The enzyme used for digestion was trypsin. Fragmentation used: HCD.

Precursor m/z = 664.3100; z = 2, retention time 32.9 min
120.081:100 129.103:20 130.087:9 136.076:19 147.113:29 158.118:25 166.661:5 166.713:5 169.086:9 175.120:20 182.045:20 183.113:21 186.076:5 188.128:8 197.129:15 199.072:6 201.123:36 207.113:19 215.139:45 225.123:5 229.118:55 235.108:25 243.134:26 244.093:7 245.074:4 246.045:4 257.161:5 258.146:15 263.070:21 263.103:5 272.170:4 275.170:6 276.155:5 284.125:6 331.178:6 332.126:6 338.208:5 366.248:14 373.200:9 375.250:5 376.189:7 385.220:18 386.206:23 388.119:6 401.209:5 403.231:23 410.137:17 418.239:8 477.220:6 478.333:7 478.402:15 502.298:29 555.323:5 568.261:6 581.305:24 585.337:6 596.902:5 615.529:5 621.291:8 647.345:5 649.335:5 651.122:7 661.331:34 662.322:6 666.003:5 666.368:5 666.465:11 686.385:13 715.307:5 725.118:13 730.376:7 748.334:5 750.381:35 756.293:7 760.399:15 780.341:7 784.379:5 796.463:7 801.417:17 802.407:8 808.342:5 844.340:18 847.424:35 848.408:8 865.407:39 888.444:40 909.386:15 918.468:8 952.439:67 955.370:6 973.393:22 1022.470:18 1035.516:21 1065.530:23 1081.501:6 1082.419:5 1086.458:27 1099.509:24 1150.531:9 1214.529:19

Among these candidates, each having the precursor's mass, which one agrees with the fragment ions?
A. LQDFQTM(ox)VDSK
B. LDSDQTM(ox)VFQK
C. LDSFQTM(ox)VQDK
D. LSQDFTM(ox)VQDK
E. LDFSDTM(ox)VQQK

E. Series b and y, matched ions: 3 for A, 5 for B, 5 for C, 3 for D and 12 for E.

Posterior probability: 90%
Explained peaks: imm. F = 120.081; y8 = 952.439; b2 = 229.118; y8-CH4SO = 888.444; y7 = 865.407; a2 = 201.123; y6 = 750.381; y1 = 147.113; y4 = 502.298; y9 = 1099.509; y3 = 403.231; y3-NH3 = 386.206; y9-CH4SO = 1035.516; y1-H2O = 129.103; y10 = 1214.529; y3-H2O = 385.220; y2-NH3 = 258.146; y6-CH4SO = 686.385; y1-NH3 = 130.087; y10-CH4SO = 1150.531; b3 = 376.189; y9-H2O = 1081.501; y2 = 275.170; y5-CH4SO = 585.337; y5 = 649.335; y2-H2O = 257.161